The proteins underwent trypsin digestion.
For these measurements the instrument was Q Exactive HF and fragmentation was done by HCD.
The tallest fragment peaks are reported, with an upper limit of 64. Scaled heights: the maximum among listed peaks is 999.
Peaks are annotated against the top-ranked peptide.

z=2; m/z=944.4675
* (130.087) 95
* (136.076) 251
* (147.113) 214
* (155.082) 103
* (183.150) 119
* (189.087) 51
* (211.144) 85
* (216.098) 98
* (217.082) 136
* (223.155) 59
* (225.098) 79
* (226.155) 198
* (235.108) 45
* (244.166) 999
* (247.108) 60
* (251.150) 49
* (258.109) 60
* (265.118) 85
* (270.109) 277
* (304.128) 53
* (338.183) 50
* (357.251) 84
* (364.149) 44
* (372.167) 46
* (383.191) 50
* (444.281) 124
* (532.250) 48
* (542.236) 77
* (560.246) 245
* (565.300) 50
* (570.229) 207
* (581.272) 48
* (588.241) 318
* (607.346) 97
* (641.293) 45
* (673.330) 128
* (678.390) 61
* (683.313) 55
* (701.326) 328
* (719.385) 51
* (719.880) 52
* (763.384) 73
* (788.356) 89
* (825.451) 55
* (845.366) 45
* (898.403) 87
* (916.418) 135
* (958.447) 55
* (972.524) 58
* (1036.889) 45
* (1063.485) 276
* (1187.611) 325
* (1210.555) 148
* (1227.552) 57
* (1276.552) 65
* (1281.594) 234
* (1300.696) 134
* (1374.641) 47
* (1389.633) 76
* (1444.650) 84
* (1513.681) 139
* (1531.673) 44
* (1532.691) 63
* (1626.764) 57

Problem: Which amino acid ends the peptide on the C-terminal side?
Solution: Lysine (K).

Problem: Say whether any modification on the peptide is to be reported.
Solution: No modifications to list.

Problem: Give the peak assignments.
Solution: 130.087 [y1-NH3], 136.076 [imm(Y)], 147.113 [y1], 183.150 [int(LP-CO)], 189.087 [a2], 211.144 [int(LP)], 216.098 [int(SQ)], 217.082 [b2], 223.155 [int(HI-CO)], 225.098 [int(SH)], 226.155 [y2-H2O], 235.108 [int(FS)], 244.166 [y2], 251.150 [int(HI)], 338.183 [int(SHI)], 357.251 [y3], 364.149 [b3], 372.167 [int(FSH)], 444.281 [y4], 532.250 [b9^2+], 560.246 [a5], 570.229 [b5-H2O], 588.241 [b5], 607.346 [y5], 641.293 [b11^2+], 673.330 [a6], 678.390 [y6], 683.313 [b6-H2O], 701.326 [b6], 719.385 [y12^2+], 719.880 [y12^2+ isotope], 788.356 [b7], 825.451 [y7], 898.403 [b8-H2O], 916.418 [b8], 972.524 [y8], 1063.485 [b9], 1187.611 [y10], 1210.555 [b10], 1281.594 [b11], 1300.696 [y11], 1444.650 [b12], 1513.681 [b13-H2O], 1531.673 [b13], 1626.764 [b14-H2O]

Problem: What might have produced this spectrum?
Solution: SEFSHISQFFAYSLPK (0.99)

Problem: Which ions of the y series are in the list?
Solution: y1, y2, y3, y4, y5, y6, y7, y8, y10, y11 and y12.

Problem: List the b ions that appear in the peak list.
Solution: b2, b3, b5, b6, b7, b8, b9, b10, b11, b12 and b13.